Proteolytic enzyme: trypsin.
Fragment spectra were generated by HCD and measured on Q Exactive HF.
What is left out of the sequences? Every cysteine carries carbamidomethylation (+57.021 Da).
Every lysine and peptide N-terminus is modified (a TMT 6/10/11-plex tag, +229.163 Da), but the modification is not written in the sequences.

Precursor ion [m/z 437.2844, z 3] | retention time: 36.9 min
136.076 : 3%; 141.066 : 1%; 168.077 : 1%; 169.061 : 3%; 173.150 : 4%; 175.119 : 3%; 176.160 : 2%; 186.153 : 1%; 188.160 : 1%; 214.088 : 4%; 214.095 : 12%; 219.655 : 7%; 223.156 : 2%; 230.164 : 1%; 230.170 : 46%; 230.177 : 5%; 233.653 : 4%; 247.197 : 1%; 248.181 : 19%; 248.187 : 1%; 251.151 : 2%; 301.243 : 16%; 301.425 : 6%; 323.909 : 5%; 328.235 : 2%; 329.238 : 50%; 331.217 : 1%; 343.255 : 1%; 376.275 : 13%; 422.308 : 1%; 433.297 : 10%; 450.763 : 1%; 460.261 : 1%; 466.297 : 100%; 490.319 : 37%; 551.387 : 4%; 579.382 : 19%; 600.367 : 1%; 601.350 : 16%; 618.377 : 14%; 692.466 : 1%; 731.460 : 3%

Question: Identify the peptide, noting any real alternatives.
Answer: VHLLQGGK, very high, 99%

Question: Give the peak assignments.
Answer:
internal-HL-CO 223.16
intact tag 230.17
b2++ 233.65
internal-HL 251.15
a1 301.24
b1 329.24
y1 376.28
y2 433.30
b2 466.30
y3 490.32
a3 551.39
b3 579.38
y4-H2O 600.37
y4-NH3 601.35
y4 618.38
b4 692.47
y5 731.46

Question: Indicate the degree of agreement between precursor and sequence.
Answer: A theoretical m/z of 437.2834 puts the error at +2.3 ppm.

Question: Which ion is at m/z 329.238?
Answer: That's b1 at m/z 329.238, in other words the first residue (V), charge 1+.